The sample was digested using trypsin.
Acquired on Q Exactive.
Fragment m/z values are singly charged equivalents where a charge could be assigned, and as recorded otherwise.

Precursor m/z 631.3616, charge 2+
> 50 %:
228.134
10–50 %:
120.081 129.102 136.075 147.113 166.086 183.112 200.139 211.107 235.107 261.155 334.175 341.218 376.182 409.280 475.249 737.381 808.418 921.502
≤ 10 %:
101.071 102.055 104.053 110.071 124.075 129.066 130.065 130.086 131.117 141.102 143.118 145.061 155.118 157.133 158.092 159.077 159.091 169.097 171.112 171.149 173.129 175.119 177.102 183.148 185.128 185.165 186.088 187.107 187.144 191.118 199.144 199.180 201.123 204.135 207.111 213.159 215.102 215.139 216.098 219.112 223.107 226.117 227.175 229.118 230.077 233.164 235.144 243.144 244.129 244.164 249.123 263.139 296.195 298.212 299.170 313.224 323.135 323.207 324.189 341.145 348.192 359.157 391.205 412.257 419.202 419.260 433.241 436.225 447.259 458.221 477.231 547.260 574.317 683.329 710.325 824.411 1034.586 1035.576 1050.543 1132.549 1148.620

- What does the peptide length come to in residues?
  11 residues long.

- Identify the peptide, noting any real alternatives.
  {"INLIAYVVDNK": "99%"}

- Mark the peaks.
  129.102,y1-H2O
130.086,y1-NH3
136.075,imm Y
147.113,y1
157.133,int(IA-CO)
171.149,int(VV-CO)
185.128,int(IA)
187.107,int(VD-CO)
199.144,int(VV)
199.180,int(LI-CO)
200.139,a2
207.111,int(AY-CO)
211.107,b2-NH3
215.102,int(VD)
227.175,int(LI)
228.134,b2
230.077,int(DN)
235.107,int(AY)
235.144,int(YV-CO)
243.144,y2-H2O
244.129,y2-NH3
261.155,y2
263.139,int(YV)
298.212,int(LIA)
313.224,a3
323.207,b3-H2O
324.189,b3-NH3
334.175,int(AYV)
341.218,b3
348.192,int(IAY)
359.157,y3-NH3
376.182,y3
412.257,int(NLIA)
433.241,int(AYVV)
447.259,int(IAYV)
458.221,y4-NH3
475.249,y4
477.231,int(YVVD)
574.317,y5
737.381,y6
808.418,y7
921.502,y8
1034.586,y9
1148.620,y10

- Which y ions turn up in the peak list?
  y1, y2, y3, y4, y5, y6, y7, y8, y9 and y10.

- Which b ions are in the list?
  b2 and b3.

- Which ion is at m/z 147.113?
  The peak at m/z 147.113 comes from y1, that is, the last residue (K), charge 1+.

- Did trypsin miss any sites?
  Zero missed sites.